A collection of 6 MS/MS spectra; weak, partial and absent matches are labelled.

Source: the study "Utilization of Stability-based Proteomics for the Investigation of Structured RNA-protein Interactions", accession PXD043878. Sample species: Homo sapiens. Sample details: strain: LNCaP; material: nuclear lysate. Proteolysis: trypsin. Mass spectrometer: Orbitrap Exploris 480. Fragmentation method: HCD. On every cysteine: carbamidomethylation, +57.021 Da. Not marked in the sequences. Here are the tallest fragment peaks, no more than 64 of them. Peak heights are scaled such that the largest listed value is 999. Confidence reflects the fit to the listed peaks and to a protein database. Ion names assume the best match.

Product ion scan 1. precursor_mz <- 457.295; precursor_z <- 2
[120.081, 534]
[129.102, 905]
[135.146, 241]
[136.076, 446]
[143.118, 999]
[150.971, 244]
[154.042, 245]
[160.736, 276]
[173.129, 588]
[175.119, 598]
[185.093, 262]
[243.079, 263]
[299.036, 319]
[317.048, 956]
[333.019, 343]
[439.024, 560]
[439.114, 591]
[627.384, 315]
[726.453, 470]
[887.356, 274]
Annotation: no assignments
Best hit: unassigned

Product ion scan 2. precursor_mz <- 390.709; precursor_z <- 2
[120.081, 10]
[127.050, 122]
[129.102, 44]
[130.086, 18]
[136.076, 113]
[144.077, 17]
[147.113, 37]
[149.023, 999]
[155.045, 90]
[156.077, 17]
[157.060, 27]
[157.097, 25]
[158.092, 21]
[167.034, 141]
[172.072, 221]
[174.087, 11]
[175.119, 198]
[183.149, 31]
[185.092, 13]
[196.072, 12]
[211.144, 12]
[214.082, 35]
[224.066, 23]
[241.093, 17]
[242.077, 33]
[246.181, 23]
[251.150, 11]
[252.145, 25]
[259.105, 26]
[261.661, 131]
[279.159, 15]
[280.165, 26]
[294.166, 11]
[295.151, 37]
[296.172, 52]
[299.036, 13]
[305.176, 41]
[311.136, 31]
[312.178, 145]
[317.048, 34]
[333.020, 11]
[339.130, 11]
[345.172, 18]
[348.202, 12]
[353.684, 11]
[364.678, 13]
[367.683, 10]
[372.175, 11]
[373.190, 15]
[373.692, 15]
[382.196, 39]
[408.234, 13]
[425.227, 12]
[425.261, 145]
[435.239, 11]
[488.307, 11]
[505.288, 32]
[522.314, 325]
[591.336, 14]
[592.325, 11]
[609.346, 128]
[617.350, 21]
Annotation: no assignments
Best hit: not identified

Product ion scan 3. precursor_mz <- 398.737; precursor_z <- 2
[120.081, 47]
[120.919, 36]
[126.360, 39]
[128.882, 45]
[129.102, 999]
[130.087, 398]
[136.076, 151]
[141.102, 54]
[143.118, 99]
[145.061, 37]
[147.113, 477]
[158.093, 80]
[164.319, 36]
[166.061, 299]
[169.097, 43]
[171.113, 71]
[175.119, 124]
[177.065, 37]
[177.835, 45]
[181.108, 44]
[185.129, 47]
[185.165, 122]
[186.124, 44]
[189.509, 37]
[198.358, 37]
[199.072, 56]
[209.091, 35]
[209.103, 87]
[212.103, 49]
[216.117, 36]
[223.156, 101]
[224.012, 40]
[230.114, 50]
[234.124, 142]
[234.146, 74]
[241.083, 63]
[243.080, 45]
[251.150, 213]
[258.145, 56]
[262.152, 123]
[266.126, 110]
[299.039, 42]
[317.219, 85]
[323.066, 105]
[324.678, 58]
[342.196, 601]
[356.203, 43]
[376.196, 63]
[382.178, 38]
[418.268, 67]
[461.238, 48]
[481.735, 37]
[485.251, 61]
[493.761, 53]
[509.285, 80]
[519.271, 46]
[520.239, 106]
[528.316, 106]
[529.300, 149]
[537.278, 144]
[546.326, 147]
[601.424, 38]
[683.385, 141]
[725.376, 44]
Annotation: 147.113 [y1], 317.219 [y3], 418.268 [y4], 546.326 [y5], 683.385 [y6], 342.196 [y6²⁺], 251.150 [b2], 537.278 [b5], 129.102 [y1-H2O], 130.087 [y1-NH3], 528.316 [y5-H2O], 529.300 [y5-NH3], 519.271 [b5-H2O], 223.156 [a2], 509.285 [a5]
Best hit: IHQTGLK, probable
Calculated monoisotopic mass: 795.4603 Da
Explained intensity: 53%
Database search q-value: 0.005
Order not shown by the fragments: none

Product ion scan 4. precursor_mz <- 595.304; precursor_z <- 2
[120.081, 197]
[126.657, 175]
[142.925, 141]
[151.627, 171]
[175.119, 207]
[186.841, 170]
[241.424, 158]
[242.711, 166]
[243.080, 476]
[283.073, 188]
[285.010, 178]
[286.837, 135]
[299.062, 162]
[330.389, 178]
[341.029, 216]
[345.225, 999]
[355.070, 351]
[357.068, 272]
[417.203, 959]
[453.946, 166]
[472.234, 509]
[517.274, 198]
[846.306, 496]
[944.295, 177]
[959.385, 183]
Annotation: no assignments
Best hit: none found

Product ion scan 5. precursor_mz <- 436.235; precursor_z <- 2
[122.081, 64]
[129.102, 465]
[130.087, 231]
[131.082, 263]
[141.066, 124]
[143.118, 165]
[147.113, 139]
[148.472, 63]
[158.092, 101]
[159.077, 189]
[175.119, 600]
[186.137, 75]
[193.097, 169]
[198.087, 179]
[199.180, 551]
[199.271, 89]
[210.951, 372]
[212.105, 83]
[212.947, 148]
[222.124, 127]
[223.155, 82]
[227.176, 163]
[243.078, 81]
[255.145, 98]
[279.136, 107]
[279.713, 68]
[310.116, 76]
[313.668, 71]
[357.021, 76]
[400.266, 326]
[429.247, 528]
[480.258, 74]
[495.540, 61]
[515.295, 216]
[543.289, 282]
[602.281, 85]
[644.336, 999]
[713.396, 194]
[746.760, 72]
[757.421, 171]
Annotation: 147.113 [y1], 429.247 [y4], 543.289 [y5], 713.396 [y7], 159.077 [b2], 129.102 [y1-H2O], 130.087 [y1-NH3], 141.066 [b2-H2O], 198.087 [b3-H2O], 131.082 [a2]
Best hit: GTGLNPNAK, probable
Calculated monoisotopic mass: 870.4559 Da
Explained intensity: 32%
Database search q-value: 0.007
Order not shown by the fragments: G1-T2, G3-L4, P6-A8

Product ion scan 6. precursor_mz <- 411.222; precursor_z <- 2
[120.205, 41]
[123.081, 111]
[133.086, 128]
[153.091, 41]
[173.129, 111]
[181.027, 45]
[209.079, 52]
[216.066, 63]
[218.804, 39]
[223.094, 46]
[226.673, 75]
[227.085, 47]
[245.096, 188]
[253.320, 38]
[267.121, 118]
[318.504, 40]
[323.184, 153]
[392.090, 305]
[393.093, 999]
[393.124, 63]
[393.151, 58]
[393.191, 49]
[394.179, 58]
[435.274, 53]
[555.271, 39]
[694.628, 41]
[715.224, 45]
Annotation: no assignments
Best hit: unassigned